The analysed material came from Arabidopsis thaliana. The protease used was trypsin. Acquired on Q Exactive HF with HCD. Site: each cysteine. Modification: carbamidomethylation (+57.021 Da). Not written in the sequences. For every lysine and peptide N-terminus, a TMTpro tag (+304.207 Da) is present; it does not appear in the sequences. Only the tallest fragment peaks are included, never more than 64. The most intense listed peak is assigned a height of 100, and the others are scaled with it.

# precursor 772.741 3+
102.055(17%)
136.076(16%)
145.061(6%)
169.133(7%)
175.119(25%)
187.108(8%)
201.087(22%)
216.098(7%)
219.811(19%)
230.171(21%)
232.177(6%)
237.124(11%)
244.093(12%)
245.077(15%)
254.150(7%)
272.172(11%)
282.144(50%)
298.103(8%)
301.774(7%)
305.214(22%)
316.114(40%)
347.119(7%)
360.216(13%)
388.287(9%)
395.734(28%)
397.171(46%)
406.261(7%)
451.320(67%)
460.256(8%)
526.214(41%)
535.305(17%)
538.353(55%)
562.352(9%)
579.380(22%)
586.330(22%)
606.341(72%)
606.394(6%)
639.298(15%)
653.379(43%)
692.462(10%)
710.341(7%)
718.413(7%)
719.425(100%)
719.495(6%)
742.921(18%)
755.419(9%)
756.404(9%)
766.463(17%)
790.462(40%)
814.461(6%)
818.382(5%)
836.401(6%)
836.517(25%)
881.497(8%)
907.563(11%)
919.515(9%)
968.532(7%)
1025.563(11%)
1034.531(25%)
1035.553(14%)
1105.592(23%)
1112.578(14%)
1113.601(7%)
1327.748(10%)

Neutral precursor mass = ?
Take the m/z, subtract 1.00728, multiply what remains by 3, and you get 2315.201 Da.

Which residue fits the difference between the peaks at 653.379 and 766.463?
The gap comes to 113.084. The residue that fits is leucine or isoleucine (L/I), residue mass 113.084.

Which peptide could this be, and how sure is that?
TEALAEDAVSGSDLDSK (prob. 0.99)

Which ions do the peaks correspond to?
102.055 (immonium E), 145.061 (internal SG), 187.108 (internal VS), 201.087 (internal EA), 245.077 (internal ED), 298.103 (internal AED-H2O), 305.214 (cleaved tag), 316.114 (internal AED), 347.119 (internal SGSD), 406.261 (b1), 451.320 (y1), 535.305 (b2), 538.353 (y2), 606.341 (b3), 653.379 (y3), 719.425 (b4), 766.463 (y4), 790.462 (b5), 881.497 (y5), 1034.531 (b7), 1112.578 (y8)

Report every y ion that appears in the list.
y1, y2, y3, y4, y5 and y8.

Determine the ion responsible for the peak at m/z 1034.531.
Identity of m/z 1034.531: b7 - the first 7 residues (TEALAED), charge 1+.

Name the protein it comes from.
Phosphatidate phosphatase PAH2 (PAH2, Q9FMN2), residues 304 to 320 (other genes whose proteins hold it: 1).